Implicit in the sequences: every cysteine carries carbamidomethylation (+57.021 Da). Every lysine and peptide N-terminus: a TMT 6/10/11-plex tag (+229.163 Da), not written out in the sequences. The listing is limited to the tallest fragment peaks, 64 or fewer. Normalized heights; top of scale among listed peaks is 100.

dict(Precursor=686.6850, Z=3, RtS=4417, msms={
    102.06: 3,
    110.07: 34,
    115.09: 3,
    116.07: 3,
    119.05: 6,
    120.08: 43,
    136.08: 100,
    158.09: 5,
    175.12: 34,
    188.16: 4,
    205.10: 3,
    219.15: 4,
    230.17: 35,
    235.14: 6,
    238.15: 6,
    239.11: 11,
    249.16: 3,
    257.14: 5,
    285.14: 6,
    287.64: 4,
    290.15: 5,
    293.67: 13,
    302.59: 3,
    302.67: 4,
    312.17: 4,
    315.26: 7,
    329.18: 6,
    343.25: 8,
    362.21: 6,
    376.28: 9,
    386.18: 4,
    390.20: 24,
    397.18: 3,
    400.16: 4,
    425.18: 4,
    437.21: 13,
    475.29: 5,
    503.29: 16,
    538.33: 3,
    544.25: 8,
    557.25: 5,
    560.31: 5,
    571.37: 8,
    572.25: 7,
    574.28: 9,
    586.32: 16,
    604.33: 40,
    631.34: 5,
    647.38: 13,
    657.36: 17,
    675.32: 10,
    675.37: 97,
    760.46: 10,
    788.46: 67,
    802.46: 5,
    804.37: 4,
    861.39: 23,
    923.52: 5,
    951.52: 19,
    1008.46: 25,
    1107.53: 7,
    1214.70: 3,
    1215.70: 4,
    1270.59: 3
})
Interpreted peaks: 175.12 y1+ +R | 290.15 y2+ +D | 437.21 y3+ +F | 574.28 y4+ +H | 287.64 y4++ | 675.32 y5+ +T | 804.37 y6+ +E | 861.39 y7+ +G | 1008.46 y8+ +F | 1107.53 y9+ +V | 1270.59 y10+ +Y | 390.20 b1+ +C | 503.29 b2+ +I | 604.33 b3+ +T | 675.37 b4+ +A | 788.46 b5+ +L | 951.52 b6+ +Y | 158.09 y1-NH3+ | 557.25 y4-NH3+ | 586.32 b3-H2O+ | 657.36 b4-H2O+ | 362.21 a1+ | 475.29 a2+ | 647.38 a4+ | 760.46 a5+ | 923.52 a6+ | 205.10 FG internal | 239.11 TH internal | 257.14 HF-CO internal | 285.14 HF internal | 386.18 THF internal | 400.16 HFD internal | 425.18 GETH internal | 102.06 imm E | 110.07 imm H | 120.08 imm F | 136.08 imm Y | 230.17 whole tag
Peptide call: CITALYVFGETHFDR (99%)
Calculated mass: 2057.0243 Da
Precursor error: +4.3 ppm
Share of listed intensity explained: 84%
Cleavages seen: 14 of 14
From protein: Protein-cysteine N-palmitoyltransferase HHAT-like protein (Hhatl, Q9D1G3)
Position in protein: 326-340

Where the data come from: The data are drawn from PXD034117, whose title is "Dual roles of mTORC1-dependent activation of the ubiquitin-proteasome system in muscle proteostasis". This sample is of Mus musculus origin. Sample conditions: material: skeletal muscle. The proteins had been digested by trypsin. Source instrument: Q Exactive HF.